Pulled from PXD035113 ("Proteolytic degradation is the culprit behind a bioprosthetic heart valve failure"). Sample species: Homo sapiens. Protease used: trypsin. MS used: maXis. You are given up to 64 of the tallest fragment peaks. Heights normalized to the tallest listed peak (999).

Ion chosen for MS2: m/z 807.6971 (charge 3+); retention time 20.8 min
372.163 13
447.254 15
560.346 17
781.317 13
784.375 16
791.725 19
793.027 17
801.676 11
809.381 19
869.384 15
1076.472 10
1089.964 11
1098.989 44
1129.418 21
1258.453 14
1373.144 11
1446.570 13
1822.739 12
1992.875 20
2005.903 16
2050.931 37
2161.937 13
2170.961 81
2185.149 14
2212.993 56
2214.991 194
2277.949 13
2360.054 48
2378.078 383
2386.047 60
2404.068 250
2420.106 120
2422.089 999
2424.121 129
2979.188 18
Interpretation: AHYGGFTVQNEANKYQISVNK with an iron(III) ion in place of three protons (+52.911 Da) (unlocalised) (about even)
Measured neutral mass: 2420.069 Da
Fragment annotation:
b3 372.163
y4 447.254
y5 560.346
y17 1992.875
y19 2212.993